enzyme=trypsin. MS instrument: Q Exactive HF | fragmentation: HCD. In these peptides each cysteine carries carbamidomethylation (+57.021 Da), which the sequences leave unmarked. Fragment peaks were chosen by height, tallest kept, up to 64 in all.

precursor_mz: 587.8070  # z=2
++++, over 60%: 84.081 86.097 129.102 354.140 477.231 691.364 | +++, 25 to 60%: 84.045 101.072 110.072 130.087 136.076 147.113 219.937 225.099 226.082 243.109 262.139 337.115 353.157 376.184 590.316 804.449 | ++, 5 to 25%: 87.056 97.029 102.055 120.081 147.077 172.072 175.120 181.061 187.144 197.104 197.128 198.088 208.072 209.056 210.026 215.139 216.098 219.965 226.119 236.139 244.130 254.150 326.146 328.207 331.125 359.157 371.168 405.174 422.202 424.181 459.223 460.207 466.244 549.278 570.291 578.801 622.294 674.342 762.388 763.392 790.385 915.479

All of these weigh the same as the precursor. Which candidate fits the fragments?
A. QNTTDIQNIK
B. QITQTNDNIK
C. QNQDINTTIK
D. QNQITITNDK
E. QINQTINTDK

Selected: D, QNQITITNDK.

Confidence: 99%
Peaks accounted for: 84.045: imm(Q-NH3) | 84.081: imm(K-NH3) | 86.097: imm(L/I) | 87.056: imm(N) | 101.072: a1 | 129.102: y1-H2O | 130.087: y1-NH3 | 147.113: y1 | 187.144: internal IT-CO | 197.128: internal IT-H2O | 198.088: internal TN-H2O | 215.139: internal IT | 216.098: internal TN | 225.099: b2-H2O | 226.082: b2-NH3 | 243.109: b2 | 244.130: y2-H2O | 262.139: y2 | 331.125: internal TND | 353.157: b3-H2O | 354.140: b3-NH3 | 359.157: y3-NH3 | 371.168: b3 | 376.184: y3 | 459.223: y4-H2O | 460.207: y4-NH3 | 466.244: b4-H2O | 477.231: y4 | 578.801: parent-H2O^2 | 590.316: y5 | 674.342: y6-NH3 | 691.364: y6 | 804.449: y7 | 915.479: y8-NH3